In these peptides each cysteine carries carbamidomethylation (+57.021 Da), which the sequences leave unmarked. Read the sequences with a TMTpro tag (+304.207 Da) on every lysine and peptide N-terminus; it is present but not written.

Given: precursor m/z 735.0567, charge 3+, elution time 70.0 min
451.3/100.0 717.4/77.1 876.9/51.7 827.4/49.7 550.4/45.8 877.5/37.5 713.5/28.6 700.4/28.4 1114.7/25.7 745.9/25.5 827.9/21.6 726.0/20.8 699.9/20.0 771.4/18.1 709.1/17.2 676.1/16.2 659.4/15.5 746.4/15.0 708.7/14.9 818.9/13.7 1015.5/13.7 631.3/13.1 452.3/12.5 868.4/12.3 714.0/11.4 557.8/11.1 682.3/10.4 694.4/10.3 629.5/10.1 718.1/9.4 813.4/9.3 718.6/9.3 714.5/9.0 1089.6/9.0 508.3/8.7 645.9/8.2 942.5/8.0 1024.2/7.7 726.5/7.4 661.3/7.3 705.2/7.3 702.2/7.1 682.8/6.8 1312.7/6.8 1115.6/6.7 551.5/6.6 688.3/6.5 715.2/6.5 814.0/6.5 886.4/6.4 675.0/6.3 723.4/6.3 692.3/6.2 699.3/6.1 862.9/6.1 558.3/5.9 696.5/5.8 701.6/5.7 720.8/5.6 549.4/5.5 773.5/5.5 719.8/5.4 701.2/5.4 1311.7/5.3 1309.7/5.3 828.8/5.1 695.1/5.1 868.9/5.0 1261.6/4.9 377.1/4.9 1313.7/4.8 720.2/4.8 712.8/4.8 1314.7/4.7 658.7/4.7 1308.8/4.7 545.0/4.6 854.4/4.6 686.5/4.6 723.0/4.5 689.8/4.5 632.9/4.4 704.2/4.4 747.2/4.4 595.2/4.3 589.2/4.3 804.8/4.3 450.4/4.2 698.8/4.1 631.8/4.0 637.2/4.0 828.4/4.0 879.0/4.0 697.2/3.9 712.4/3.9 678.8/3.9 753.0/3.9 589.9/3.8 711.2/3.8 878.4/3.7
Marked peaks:
- y1, 451.3
- y2, 550.4
- y3, 713.5
- y5, 942.5
- y6, 1089.6
- y8^2+, 659.4
- b4, 629.5
- b5, 700.4
- b6, 771.4
- b8, 1015.5
- b8^2+, 508.3
- b9, 1114.7
- b9^2+, 557.8
- b10, 1261.6
- b10^2+, 631.3
- b12^2+, 745.9
- b13^2+, 827.4
- b14^2+, 876.9
- y1 isotope, 452.3
- y2 isotope, 551.5
- b5 isotope, 701.2
- b9 isotope, 1115.6
Peptide: GGPLAADEVM(ox)NDYVK - secure
Mods: oxidation on M10
Chemical formula: C84[13C]14H157N19[15N]4O31S
Monoisotopic mass: 2202.1488 Da
Precursor mass error: -0.2 ppm
Matched intensity: 43%
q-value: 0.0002
From protein: Iron(III) dicitrate transport system, periplasmic iron-binding protein FecB (KY5_3421, A0A291Q9R6)
Protein positions: 313-327
Protein's organism: Streptomyces formicae

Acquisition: Sample source (organism): Streptomyces formicae. For digestion, trypsin was used. Run on Orbitrap Eclipse, fragmented with CID. Fragments were measured at unit resolution, so match them within 0.5 m/z.